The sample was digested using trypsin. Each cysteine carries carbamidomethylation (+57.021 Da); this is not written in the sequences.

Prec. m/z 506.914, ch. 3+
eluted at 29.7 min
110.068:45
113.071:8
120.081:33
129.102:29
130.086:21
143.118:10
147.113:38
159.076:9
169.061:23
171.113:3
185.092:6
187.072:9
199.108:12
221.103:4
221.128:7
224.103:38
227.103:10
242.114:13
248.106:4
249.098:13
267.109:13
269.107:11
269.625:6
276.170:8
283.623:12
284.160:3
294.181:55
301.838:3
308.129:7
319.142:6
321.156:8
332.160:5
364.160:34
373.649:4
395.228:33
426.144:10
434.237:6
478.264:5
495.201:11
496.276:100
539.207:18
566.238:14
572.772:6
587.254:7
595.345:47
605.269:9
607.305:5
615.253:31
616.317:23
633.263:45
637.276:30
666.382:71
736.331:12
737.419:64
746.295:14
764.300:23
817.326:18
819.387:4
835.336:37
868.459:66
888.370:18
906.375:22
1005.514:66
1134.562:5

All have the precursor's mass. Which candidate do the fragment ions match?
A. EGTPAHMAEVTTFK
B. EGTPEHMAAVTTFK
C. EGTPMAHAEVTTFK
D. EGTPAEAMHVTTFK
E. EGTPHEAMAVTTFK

Option B. In terms of matched b and y ions, the counts are 8 for A, 12 for B, 9 for C, 8 for D and 10 for E.

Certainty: 99%
Ions assigned: y1 (147.113), y2 (294.181), y3 (395.228), y4 (496.276), y5 (595.345), y6 (666.382), y7 (737.419), y8 (868.459), y9 (1005.514), y10 (1134.562), y11^2+ (616.317), b2 (187.072), y1-H2O (129.102), y1-NH3 (130.086), y2-H2O (276.170), y4-H2O (478.264), y11-H2O^2+ (607.305), b2-H2O (169.061), b6-H2O (633.263), b7-H2O (764.300), b8-H2O (835.336), b9-H2O (906.375), a2 (159.076), AV-CO internal (143.118), AV internal (171.113), TP internal (199.108), PE internal (227.103), EH-H2O internal (249.098), EH internal (267.109), HM internal (269.107), PEH internal (364.160), PEHM internal (495.201), PEHMA internal (566.238), PEHMAA internal (637.276), imm. F (120.081)